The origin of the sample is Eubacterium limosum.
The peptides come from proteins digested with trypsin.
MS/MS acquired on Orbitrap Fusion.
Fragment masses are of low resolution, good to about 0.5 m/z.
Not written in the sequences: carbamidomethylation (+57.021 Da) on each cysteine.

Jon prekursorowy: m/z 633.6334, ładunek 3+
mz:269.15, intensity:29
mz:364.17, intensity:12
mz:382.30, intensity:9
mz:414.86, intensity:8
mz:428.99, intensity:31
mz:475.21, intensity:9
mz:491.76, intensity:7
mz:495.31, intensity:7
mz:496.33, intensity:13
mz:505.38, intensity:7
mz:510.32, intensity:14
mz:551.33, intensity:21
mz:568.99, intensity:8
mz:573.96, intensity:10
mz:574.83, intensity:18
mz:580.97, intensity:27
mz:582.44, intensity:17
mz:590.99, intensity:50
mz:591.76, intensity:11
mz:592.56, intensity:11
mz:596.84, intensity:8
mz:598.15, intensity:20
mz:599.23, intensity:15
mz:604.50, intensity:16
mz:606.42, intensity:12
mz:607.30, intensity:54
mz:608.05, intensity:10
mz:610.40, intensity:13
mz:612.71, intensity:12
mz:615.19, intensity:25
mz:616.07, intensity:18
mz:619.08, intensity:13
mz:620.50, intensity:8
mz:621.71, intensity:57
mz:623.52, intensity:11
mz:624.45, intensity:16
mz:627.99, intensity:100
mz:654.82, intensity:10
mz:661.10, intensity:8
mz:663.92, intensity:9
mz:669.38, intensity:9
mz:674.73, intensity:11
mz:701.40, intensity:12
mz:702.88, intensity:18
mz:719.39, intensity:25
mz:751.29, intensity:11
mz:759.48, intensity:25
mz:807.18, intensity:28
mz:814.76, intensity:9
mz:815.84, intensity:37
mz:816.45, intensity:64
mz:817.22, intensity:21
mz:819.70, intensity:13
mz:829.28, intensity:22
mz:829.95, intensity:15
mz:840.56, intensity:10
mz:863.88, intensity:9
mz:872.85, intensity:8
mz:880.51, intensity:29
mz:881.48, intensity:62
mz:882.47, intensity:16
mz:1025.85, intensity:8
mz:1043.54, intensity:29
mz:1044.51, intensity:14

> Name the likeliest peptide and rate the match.
HMILSHHYEAEYGSPK
Conf.: 0.99
Competing matches: n/a

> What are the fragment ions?
b2 = 269.15 | b3 = 382.30 | b7 2+ = 428.99 | b4 = 495.31 | b8 2+ = 510.32 | y5 = 551.33 | b9 2+ = 574.83 | y10 2+ = 590.99 | b10 2+ = 610.40 | precursor-H2O 3+ = 627.99 | b6-H2O = 701.40 | y12 2+ = 702.88 | b6 = 719.39 | y13 2+ = 759.48 | y14 2+ = 815.84 | y8 = 880.51 | y15 2+ = 881.48 | y9 = 1043.54 | y9 isotope = 1044.51